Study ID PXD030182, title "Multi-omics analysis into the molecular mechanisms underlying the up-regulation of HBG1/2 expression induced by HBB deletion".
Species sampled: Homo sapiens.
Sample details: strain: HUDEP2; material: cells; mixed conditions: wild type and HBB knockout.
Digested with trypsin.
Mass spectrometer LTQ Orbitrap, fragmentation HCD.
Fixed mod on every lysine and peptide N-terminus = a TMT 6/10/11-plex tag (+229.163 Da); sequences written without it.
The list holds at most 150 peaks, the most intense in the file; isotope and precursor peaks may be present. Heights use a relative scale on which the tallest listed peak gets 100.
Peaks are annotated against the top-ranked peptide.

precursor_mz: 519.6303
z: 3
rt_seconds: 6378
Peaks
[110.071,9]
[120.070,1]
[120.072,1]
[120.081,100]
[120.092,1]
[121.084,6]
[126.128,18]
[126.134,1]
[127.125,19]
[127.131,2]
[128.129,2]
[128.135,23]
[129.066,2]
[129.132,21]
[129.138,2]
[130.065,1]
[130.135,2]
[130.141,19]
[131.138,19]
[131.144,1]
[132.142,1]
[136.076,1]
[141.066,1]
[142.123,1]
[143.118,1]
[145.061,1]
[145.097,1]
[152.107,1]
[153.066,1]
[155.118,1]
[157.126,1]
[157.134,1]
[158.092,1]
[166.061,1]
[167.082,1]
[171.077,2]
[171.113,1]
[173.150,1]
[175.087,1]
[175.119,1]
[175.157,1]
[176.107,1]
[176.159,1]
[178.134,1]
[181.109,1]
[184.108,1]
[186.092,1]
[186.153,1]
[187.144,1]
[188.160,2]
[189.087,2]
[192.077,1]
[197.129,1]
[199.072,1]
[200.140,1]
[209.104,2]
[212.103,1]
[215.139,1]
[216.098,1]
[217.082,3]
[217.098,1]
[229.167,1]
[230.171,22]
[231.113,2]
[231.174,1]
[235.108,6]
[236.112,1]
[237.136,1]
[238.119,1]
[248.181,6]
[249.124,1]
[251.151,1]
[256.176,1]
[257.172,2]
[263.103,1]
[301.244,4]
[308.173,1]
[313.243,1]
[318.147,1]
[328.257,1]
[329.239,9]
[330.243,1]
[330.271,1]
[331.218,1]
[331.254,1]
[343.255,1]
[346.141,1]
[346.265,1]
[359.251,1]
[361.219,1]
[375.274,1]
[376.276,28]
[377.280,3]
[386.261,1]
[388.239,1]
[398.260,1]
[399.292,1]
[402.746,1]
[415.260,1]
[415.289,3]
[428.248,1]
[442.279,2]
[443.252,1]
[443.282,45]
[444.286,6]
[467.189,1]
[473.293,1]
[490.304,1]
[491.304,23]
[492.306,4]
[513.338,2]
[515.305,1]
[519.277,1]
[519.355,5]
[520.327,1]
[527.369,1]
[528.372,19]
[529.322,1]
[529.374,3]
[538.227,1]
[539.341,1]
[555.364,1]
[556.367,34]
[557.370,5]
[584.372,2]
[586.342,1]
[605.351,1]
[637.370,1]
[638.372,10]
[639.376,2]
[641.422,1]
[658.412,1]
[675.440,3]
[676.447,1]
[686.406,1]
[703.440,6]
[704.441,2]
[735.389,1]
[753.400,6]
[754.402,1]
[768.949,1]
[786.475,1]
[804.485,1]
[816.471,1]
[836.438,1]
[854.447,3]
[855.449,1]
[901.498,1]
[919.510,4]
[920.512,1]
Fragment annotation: imm(F) (120.081) | imm(F) M+1 (121.084) | reporter (126.128) | reporter (126.134) | reporter (127.125) | reporter (127.131) | reporter (128.129) | reporter (128.135) | reporter (129.132) | reporter (129.138) | reporter (130.135) | reporter (130.141) | reporter (131.138) | reporter (131.144) | reporter M+1 (132.142) | TD-CO internal (189.087) | TD-H2O internal (199.072) | TD internal (217.082) | whole tag (230.171) | FT-H2O internal (231.113) | whole tag M+1 (231.174) | DF-CO internal (235.108) | DF-CO internal M+1 (236.112) | FT internal (249.124) | DF internal (263.103) | a1 (301.244) | b1 (329.239) | b1 M+1 (330.243) | y1-NH3 (359.251) | y1 (376.276) | y1 M+1 (377.280) | a2 (415.289) | b2 (443.282) | b2 M+1 (444.286) | y2-H2O (473.293) | y2 (491.304) | y2 M+1 (492.306) | a3 (528.372) | a3 M+1 (529.374) | b3-NH3 (539.341) | b3 (556.367) | b3 M+1 (557.370) | y3 (638.372) | y3 M+1 (639.376) | a4 (675.440) | a4 M+1 (676.447) | b4-NH3 (686.406) | b4 (703.440) | b4 M+1 (704.441) | y4-H2O (735.389) | y4 (753.400) | y4 M+1 (754.402) | b5-H2O (786.475) | b5 (804.485) | y5-H2O (836.438) | y5 (854.447) | y5 M+1 (855.449) | b6-H2O (901.498) | b6 (919.510) | b6 M+1 (920.512)
Candidate: VNLFTDFDK, probability 99%
Molecular formula: C67[13C]8H115N13[15N]2O20
Precursor mass error: +2.5 ppm
Explained intensity: 85%
Backbone bonds with an ion: 8 of 8
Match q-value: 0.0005
Protein match: Eukaryotic translation initiation factor 3 subunit B (EIF3B, P55884)
Protein positions: 263-271
Taxon: Homo sapiens
Observed mass: 1555.869 Da
Stretches of unproven order: none